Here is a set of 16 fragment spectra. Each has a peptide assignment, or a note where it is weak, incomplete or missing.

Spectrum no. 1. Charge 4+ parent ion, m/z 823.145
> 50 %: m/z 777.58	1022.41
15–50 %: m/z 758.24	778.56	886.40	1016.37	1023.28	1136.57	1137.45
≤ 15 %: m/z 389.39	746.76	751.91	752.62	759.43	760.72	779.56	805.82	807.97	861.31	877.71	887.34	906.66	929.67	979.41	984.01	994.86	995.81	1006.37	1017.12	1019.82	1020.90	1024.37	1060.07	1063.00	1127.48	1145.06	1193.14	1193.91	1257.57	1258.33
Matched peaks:
y7: 777.58
y7^2+: 389.39
y16^2+: 886.40
y18^2+: 1022.41
y23^3+: 861.31
b13^2+: 760.72
b19^2+: 1063.00
b22^2+: 1257.57
y7 13C: 778.56
Likeliest peptide: LIDYGFHAPTMSWPVHGTLM[Oxidation]IEPTESESK (0.85)

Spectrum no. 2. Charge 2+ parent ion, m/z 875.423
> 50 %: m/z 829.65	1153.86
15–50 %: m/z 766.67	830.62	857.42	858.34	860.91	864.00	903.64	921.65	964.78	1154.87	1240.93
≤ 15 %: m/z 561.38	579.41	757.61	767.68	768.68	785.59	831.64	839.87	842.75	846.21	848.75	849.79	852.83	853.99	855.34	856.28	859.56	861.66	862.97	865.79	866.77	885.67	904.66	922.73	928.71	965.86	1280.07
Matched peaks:
y7: 829.65
y8: 928.71
y10: 1153.86
y11: 1240.93
y14^2+: 766.67
b9: 921.65
b6-18: 579.41
b9-18: 903.64
y7 13C: 830.62
b9 13C: 922.73
y10 13C: 1154.87
Likeliest peptide: SMFGSSPQVPDEVLEK (0.90)

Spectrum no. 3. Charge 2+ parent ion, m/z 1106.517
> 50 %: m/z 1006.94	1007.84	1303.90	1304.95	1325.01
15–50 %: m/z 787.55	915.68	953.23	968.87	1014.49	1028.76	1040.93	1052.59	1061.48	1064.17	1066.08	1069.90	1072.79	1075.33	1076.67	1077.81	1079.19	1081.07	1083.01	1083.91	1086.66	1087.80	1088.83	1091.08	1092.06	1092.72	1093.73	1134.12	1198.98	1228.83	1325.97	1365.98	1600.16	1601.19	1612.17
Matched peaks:
y7: 787.55
y8: 915.68
y9: 1028.76
y11: 1228.83
y12: 1365.98
y16^2+: 968.87
Likeliest peptide: IYEDYYHSLLQGEPEEAR (0.90)

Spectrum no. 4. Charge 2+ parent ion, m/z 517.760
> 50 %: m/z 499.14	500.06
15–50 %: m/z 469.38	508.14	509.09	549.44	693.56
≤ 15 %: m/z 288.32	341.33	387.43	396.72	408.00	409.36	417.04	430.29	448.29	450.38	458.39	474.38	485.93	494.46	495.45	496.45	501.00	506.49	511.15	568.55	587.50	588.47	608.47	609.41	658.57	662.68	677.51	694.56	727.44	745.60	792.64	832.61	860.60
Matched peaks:
y2: 288.32
y3: 387.43
y5: 587.50
y6: 658.57
y7: 745.60
y8: 832.61
b5: 448.29
b9: 860.60
b5-18: 430.29
parent-18^2+: 509.09
y5 13C: 588.47
Likeliest peptide: DSSSAAEVLR (0.99)

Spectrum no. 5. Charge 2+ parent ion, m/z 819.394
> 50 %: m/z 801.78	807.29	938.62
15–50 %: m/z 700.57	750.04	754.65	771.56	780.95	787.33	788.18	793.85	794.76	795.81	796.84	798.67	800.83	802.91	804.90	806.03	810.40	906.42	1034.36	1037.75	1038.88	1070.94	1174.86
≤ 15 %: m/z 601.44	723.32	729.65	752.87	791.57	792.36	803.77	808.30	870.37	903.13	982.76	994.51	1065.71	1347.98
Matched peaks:
y9: 938.62
y10: 1037.75
y11: 1174.86
b6: 601.44
b7: 700.57
b8: 771.56
y10 13C: 1038.88
Likeliest peptide: SSTSTHVAQGLYDGSK (0.90)

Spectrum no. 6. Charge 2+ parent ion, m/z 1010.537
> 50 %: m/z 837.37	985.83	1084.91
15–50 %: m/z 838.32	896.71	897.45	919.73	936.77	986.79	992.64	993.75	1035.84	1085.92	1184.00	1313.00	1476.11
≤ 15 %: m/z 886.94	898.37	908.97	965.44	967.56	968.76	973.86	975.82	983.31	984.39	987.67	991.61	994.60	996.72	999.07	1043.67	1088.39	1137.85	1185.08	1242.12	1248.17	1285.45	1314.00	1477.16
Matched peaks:
y9: 985.83
y10: 1084.91
y11: 1184.00
y12: 1313.00
y13: 1476.11
b8: 936.77
b9: 1035.84
y9-17: 968.76
b8-17: 919.73
y9 13C: 986.79
y10 13C: 1085.92
y11 13C: 1185.08
y12 13C: 1314.00
y13 13C: 1477.16
Likeliest peptide: MVSNLYEVVPDILLETGK (0.90)

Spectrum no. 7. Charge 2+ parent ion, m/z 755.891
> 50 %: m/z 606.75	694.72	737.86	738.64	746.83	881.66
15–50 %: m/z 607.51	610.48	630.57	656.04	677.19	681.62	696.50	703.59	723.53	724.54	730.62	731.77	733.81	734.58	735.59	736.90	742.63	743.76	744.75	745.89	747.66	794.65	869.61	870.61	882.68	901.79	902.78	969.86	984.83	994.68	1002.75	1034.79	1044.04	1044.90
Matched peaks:
y6: 610.48
y7: 723.53
y8: 794.65
y9: 881.66
y10: 994.68
b6: 630.57
b9: 901.79
b10: 1002.75
b10-18: 984.83
parent-18^2+: 746.83
y9 13C: 882.68
b9 13C: 902.78
Likeliest peptide: VFAQAISALTSNTTS (0.90)

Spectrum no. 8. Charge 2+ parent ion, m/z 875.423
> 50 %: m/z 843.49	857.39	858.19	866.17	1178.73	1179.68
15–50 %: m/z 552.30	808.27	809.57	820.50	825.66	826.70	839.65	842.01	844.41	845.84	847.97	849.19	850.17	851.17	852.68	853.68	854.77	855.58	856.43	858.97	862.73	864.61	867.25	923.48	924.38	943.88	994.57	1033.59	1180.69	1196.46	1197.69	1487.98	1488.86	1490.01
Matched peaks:
y9: 1033.59
parent-18^2+: 866.17
Likeliest peptide: KTGAEVMSVVNEDENK (0.60)

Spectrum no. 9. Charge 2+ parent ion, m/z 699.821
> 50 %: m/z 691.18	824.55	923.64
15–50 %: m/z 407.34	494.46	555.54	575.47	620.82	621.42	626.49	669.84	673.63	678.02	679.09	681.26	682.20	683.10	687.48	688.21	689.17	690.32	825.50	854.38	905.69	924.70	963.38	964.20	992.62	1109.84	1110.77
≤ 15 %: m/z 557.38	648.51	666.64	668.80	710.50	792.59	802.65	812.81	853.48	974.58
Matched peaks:
y3: 407.34
y4: 494.46
y6: 710.50
y7: 824.55
y8: 923.64
y9: 1109.84
y9^2+: 555.54
y10^2+: 620.82
b5: 575.47
b9: 992.62
b5-18: 557.38
b9-18: 974.58
b8 or y8-18: 905.69
parent-18^2+: 691.18
y7 13C: 825.50
y8 13C: 924.70
y9 13C: 1110.77
Likeliest peptide: GTMWVNDTSPYK (0.99)

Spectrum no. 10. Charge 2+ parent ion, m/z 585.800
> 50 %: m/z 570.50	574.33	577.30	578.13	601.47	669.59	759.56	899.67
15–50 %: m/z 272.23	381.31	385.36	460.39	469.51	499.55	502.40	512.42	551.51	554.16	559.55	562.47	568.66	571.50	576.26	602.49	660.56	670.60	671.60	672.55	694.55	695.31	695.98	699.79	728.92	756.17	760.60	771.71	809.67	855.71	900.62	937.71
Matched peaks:
y2: 272.23
y3: 385.36
y5: 570.50
y6: 669.59
y7: 855.71
b4: 502.40
b5: 601.47
b8: 899.67
y5 13C: 571.50
b5 13C: 602.49
y6 13C: 670.60
Likeliest peptide: DAEWVGQIPR (0.99)

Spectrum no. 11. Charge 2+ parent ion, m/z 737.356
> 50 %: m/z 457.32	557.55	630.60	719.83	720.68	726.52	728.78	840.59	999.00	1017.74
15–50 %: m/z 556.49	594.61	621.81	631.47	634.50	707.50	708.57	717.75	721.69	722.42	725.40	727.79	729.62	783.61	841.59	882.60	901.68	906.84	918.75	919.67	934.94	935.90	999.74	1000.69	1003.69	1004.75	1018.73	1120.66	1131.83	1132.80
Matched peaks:
y3: 457.32
y4: 556.49
y6: 783.61
y7: 840.59
y8: 1003.69
y9: 1131.83
y10^2+: 630.60
b5: 634.50
b8: 918.75
b9: 1017.74
b8-17: 901.68
parent-18^2+: 728.78
y7 13C: 841.59
b9 13C: 1018.73
Likeliest peptide: DVQQYGNIVYM[Oxidation]K (0.99)

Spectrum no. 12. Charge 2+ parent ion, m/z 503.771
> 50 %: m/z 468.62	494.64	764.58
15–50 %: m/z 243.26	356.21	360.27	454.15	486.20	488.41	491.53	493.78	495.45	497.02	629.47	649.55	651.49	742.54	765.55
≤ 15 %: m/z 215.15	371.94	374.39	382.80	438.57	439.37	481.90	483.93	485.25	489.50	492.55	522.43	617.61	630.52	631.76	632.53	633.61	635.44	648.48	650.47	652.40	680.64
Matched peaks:
y3: 374.39
y4: 488.41
y5: 651.49
y6: 764.58
y6^2+: 382.80
b2: 243.26
parent-18^2+: 494.64
y4 13C: 489.50
y5 13C: 652.40
y6 13C: 765.55
Likeliest peptide: IELYNQAR (0.98)

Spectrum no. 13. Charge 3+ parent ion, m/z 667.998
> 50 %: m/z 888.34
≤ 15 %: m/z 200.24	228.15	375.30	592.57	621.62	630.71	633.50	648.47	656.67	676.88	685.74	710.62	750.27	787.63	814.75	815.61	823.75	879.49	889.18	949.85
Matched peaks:
y12^2+: 621.62
y14^2+: 750.27
y16^2+: 888.34
y16^3+: 592.57
y15^2+ or b15^2+: 814.75
Likeliest peptide: NIFEEQPAGVFGHNSLSR (0.90)

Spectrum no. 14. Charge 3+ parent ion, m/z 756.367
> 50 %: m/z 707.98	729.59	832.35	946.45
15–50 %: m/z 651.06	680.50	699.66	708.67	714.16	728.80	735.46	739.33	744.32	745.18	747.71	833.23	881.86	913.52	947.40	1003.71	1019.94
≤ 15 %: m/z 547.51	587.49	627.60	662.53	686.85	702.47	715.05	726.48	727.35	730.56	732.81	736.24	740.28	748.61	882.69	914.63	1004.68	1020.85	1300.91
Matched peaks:
y8: 913.52
y11^2+: 627.60
y14^2+: 832.35
y15^2+: 881.86
y16^2+: 946.45
y17^2+: 1019.94
y18^3+: 714.16
y19^3+: 732.81
y8 13C: 914.63
Likeliest peptide: AGTM[Oxidation]EVFM[Oxidation]DNLLGQPDNVKR (0.90)

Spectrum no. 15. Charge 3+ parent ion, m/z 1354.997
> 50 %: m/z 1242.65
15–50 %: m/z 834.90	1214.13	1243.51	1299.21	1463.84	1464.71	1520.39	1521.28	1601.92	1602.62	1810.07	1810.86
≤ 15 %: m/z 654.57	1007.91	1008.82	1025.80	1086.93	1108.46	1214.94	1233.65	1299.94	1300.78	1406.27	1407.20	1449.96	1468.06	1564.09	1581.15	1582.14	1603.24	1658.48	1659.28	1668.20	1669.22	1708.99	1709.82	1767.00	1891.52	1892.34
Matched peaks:
y6: 654.57
y16^2+: 834.90
b19^2+: 1025.80
y19^2+ or y29-18^3+: 1007.91
Likeliest peptide: NPAYSDTLYIDTLIGPDTVNTMPGNALEAFVDHGTLAR (0.60)

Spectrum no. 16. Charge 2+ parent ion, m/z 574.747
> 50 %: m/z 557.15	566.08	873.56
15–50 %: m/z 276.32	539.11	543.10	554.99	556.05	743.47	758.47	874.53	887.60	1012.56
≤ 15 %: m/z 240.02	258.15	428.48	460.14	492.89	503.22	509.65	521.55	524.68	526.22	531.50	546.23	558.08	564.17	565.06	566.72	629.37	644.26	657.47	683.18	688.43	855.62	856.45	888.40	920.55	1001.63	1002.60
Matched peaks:
y2: 276.32
y7: 887.60
y8: 1001.63
b5: 657.47
b7: 873.56
b8: 1002.60
b7-18: 855.62
y5 or a5: 629.37
y6 or b6: 758.47
parent-18^2+: 566.08
b7 13C: 874.53
Likeliest peptide: FNEEHTDEK (0.99)

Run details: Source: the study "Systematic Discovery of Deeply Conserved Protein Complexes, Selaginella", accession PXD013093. Material from Selaginella moellendorffii was analysed. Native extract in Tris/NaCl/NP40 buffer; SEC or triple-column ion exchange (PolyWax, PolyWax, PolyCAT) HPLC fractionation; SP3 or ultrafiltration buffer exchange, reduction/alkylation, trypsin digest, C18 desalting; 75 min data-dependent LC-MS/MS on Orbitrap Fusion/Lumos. Cleaved with trypsin. The instrument was Orbitrap Fusion Lumos. Fragment tolerance: 0.5 m/z.